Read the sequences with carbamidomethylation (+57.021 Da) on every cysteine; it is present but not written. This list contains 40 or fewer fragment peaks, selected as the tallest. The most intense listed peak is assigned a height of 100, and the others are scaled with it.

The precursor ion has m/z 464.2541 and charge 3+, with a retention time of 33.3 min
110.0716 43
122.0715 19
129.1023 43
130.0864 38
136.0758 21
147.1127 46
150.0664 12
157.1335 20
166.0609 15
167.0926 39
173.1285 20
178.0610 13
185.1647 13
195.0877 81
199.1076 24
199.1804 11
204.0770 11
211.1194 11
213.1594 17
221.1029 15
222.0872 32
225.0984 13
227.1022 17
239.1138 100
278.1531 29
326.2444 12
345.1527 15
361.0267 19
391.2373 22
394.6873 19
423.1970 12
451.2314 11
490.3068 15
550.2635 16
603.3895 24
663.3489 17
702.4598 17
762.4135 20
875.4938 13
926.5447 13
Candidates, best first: {"THPESHVLVLMK": 0.99}
Mods: none; Theoretical neutral mass: 1389.7439 Da; Precursor mass error: -2.4 ppm; Explained intensity: 62%; Cleavages seen: 8 of 11; Protein: Lactosylceramide 4-alpha-galactosyltransferase (A4GALT, Q9NPC4); Position in protein: 104-115; Taxon: Homo sapiens; Observed mass: 1389.740 Da; Order not shown by the fragments: T1-H2, P3-E4, S5-H6
Ion assignments:
* 110.0716 = H immonium
* 129.1023 = y1-H2O+
* 130.0864 = y1-NH3+
* 147.1127 = y1+
* 185.1647 = VL-CO internal
* 199.1076 = PE-CO internal
* 211.1194 = a2+
* 213.1594 = VL internal
* 221.1029 = b2-H2O+
* 225.0984 = SH internal
* 227.1022 = PE internal
* 239.1138 = b2+
* 278.1531 = y2+
* 326.2444 = LVL internal
* 345.1527 = b6++
* 391.2373 = y3+
* 394.6873 = b7++
* 451.2314 = b8++
* 490.3068 = y4+
* 550.2635 = PESHV internal
* 603.3895 = y5+
* 663.3489 = PESHVL internal
* 702.4598 = y6+
* 926.5447 = y8+

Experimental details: Sampled organism(s): Homo sapiens. Cleaved with trypsin. Ions fragmented via HCD.